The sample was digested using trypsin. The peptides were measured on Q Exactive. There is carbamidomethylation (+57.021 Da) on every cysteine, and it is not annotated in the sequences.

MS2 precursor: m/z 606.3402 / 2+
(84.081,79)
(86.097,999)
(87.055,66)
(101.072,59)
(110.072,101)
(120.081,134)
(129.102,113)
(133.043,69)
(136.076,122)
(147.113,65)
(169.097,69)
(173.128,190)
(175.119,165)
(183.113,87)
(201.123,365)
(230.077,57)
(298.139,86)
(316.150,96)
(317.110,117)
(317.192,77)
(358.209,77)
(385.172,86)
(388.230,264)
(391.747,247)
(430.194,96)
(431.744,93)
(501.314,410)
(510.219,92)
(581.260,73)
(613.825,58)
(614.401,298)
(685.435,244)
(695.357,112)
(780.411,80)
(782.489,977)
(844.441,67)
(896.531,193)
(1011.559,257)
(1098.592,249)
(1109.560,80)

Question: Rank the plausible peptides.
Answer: ISDNPALLAAAR, firm, 99%

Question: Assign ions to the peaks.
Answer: immonium L/I = 86.097; y(8) = 782.489; y(5) = 501.314; b(2) = 201.123; y(6) = 614.401; y(4) = 388.230; y(10) = 1011.559; y(11) = 1098.592; y(8)^2 = 391.747; y(7) = 685.435; y(9) = 896.531; a(2) = 173.128; y(1) = 175.119; internal SDN = 317.110; b(4) = 430.194; b(3) = 316.150; b(5)-17 = 510.219; b(2)-18 = 183.113; b(3)-18 = 298.139; y(3) = 317.192; b(6)-17 = 581.260; internal PA = 169.097; immonium N = 87.055; internal DN = 230.077